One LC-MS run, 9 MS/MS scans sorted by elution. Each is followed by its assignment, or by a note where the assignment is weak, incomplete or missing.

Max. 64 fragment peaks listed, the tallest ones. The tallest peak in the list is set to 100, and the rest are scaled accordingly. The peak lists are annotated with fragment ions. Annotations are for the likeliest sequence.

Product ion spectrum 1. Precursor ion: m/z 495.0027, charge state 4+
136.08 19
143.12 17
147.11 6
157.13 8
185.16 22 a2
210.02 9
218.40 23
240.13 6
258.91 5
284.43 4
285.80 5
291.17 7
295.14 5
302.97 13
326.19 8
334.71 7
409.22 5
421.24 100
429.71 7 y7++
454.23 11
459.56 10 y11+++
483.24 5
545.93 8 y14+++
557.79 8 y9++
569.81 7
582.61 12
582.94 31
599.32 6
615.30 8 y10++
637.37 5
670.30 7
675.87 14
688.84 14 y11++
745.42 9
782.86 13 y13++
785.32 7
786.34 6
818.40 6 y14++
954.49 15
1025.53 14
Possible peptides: {"VIQAGMFDQKSSSHERR as its M+1 isotope": 0.90}

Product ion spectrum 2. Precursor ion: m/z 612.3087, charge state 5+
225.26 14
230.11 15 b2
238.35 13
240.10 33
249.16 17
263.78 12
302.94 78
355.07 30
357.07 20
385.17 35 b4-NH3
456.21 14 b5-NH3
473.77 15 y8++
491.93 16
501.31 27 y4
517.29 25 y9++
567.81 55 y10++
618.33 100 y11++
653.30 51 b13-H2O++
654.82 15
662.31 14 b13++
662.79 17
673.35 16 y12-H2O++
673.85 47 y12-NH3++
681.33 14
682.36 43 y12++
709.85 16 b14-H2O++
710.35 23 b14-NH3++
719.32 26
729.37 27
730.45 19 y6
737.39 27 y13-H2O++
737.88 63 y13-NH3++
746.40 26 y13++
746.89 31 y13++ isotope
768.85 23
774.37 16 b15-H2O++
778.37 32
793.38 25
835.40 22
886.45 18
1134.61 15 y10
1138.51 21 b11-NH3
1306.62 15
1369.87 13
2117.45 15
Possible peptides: {"QTTAAELDSHTPALEQQTTSSEKTPTKR as its M+1 isotope": 0.90}

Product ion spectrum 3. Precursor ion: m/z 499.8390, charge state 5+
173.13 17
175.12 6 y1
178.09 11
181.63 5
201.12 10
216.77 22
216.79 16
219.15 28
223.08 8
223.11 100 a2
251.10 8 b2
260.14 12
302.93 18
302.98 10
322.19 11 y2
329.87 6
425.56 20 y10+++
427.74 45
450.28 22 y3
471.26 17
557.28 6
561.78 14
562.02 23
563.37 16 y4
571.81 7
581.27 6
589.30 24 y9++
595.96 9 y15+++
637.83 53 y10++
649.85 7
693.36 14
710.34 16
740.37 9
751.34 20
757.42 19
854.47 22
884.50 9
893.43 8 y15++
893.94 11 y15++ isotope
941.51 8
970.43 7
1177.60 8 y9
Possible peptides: {"SYSADGKGTESHPPEDSWLKFR as its M+1 isotope": 0.90}

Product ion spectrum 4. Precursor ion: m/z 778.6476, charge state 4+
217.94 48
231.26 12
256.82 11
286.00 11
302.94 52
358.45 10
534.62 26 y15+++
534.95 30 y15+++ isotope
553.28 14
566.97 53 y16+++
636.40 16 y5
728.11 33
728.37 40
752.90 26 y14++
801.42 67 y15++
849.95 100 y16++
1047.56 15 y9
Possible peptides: {"LLSMPGAQGAAAAGSEPPPATTSPEGQPKVHR as its M+1 isotope": 0.60}

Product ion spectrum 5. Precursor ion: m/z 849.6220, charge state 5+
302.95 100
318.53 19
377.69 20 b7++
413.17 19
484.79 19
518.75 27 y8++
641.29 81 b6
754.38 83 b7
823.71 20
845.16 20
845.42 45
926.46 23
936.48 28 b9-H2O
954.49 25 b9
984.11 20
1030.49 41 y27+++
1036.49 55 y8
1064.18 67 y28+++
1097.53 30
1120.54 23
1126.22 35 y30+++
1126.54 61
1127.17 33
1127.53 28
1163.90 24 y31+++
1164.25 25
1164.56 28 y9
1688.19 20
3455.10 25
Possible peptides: {"HSSTEVLLSVTGEQYGRPISGQKEVHGMAQPSQNNYWK as its M+1 isotope": 0.55}

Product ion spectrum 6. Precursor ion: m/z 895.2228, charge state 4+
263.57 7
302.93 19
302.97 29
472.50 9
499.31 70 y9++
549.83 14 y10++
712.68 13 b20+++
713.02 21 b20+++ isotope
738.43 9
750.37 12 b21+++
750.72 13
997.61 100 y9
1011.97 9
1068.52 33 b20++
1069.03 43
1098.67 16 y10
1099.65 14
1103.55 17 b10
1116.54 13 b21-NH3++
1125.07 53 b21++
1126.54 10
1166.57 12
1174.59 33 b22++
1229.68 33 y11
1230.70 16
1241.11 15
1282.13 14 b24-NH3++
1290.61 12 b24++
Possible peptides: {"KKDQATENTSPLNTPHTSANLVMTPQGQLLTLK as its M+1 isotope": 0.60}

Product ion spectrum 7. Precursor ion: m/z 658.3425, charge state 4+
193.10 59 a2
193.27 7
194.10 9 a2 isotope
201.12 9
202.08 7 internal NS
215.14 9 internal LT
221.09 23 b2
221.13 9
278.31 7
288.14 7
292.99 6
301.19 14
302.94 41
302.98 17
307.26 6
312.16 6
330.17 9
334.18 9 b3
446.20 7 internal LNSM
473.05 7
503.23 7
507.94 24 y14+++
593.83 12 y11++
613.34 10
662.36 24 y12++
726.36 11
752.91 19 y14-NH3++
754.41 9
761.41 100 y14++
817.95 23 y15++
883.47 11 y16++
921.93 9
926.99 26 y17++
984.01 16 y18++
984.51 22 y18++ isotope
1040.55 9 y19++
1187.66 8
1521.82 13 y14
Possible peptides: {"GYLTDLNSMIPTHGGDINDIKKAR as its M+1 isotope": 0.90}

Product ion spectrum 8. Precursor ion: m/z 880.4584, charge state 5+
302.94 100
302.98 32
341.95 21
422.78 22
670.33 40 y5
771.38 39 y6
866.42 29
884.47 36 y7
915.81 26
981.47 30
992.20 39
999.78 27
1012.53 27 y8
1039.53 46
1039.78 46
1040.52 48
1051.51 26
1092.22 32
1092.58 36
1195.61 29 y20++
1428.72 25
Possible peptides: {"LQGEMAHIQVGQMTQAGLLEHLKLENVSLSQQLTETQHR as its M+2 isotope": 0.55}

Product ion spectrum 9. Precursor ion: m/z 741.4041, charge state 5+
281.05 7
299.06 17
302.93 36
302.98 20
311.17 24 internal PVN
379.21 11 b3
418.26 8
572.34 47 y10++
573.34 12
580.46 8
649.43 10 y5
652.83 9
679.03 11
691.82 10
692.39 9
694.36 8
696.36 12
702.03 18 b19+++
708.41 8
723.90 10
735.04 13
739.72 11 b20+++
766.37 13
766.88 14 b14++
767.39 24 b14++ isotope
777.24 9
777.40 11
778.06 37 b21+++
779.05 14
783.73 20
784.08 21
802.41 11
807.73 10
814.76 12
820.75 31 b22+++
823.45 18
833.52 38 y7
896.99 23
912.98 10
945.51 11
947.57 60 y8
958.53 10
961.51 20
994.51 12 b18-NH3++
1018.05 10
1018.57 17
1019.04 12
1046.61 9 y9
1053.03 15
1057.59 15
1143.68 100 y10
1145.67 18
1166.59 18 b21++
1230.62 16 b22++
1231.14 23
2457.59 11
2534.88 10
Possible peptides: {"IQHGWKEGNGPVTQWKGTVLDQVPVNPSLYLIK as its M+1 isotope": 0.90}

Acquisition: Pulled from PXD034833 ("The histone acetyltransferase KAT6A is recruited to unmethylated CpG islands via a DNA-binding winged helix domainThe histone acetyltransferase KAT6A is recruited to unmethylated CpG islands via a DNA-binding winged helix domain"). The origin of the sample is Homo sapiens. Sample conditions: strain: HEK293; material: cells; extract: FLAG immunoprecipitation. Digest: trypsin. Instrument = Q Exactive HF; fragmentation = HCD.